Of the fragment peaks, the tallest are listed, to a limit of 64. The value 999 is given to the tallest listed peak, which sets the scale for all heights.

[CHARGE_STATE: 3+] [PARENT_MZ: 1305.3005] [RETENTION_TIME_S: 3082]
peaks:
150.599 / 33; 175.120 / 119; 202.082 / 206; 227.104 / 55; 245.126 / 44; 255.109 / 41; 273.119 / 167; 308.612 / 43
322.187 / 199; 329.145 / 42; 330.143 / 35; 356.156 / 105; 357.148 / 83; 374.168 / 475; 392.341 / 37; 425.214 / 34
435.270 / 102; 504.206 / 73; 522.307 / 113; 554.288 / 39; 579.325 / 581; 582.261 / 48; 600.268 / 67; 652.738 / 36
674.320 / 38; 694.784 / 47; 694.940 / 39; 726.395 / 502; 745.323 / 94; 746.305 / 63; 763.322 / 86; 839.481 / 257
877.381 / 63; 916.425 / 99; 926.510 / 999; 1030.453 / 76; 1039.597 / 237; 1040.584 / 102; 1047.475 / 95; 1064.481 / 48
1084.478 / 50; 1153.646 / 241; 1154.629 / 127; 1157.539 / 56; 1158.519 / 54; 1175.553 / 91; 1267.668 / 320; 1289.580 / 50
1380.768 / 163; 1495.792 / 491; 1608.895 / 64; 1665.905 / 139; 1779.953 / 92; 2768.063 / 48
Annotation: 175.120: y1, 322.187: y2, 435.270: y3, 522.307: y4, 579.325: y5, 726.395: y6, 839.481: y7, 926.510: y8, 1039.597: y9, 1153.646: y10, 1267.668: y11, 1380.768: y12, 1495.792: y13, 1608.895: y14, 1665.905: y15, 1779.953: y16, 202.082: b2, 273.119: b3, 374.168: b4, 600.268: b6, 763.322: b7, 877.381: b8, 1047.475: b10, 1175.553: b11, 1289.580: b12, 255.109: b3-H2O, 356.156: b4-H2O, 582.261: b6-H2O, 745.323: b7-H2O, 746.305: b7-NH3, 1030.453: b10-NH3, 1157.539: b11-H2O, 1158.519: b11-NH3, 245.126: a3, 227.104: int(PE), 674.320: int(PEYNGL)
Assignment: NSATPEYNGLQNGQSSSTINANGIDLNNISLFGSIFR
Assignment confidence: very strong, 99%
Monoisotopic mass: 3912.8878 Da
Matched intensity: 87%
Backbone bonds with an ion: 25 of 36
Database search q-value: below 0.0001
Source protein: Lipoprotein (Celly_1372, F0RHT5)
Neutral mass: 3912.880 Da

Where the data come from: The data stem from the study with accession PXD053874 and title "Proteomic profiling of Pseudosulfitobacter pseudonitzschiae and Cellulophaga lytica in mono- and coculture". Species in the dataset: Cellulophaga lytica and Pseudosulfitobacter pseudonitzschiae. The study examines how coculture on agar affects the proteomes of the marine bacteria Pseudosulfitobacter pseudonitzschiae SW and Cellulophaga lytica PlyA2, which interact through microbial hitchhiking. Monocultures of each strain and cocultures were grown on rich marine agar, with four biological replicate plates per condition, and analysed by label-free shotgun proteomics. The proteins were cleaved with trypsin. The measurements used Orbitrap Exploris 480 as the mass spectrometer and HCD for fragmentation.